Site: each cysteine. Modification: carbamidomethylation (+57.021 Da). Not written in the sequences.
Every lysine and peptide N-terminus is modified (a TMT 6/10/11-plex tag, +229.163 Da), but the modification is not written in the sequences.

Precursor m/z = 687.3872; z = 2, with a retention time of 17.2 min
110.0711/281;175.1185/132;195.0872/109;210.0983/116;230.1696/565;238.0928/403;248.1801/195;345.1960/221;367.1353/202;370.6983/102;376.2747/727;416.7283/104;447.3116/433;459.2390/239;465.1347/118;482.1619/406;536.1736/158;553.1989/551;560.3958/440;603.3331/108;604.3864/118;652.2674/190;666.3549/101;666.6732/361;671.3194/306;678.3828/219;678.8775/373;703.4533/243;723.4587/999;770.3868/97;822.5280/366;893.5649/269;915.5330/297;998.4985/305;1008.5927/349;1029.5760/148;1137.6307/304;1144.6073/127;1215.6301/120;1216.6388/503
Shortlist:
1) DNPDVLDK [firm]
Modifications: only the fixed ones
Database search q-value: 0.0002
Protein: Cholesterol oxidase (CTHT_0027980, G0S7F7)
Species: Chaetomium thermophilum
Observed mass: 1372.760 Da
Stretches of unproven order: P3-D4, L6-D7
Labelled peaks:
| m/z | ion |
|---|---|
| 376.2747 | y(1) |
| 604.3864 | y(3) |
| 703.4533 | y(4) |
| 915.5330 | y(6) |
| 1029.5760 | y(7) |
| 345.1960 | b(1) |
| 459.2390 | b(2) |
| 671.3194 | b(4) |
| 770.3868 | b(5) |
| 998.4985 | b(7) |
| 678.3828 | precursor-H2O^2+ |
| 678.8775 | precursor-NH3^2+ |
| 230.1696 | whole tag |

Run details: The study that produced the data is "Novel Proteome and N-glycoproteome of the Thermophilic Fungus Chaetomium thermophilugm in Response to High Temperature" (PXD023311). This sample is of Thermochaetoides thermophila origin. The sample: strain: CGMCC 3.17990; material: mycelium; medium: CCM medium; time: 3 days growth; temperature: 30, 50 and 55 °C mixed in one TMT set; fraction: 3. Enzyme: trypsin. The instrument in this experiment was Q Exactive Plus; ions were fragmented by HCD.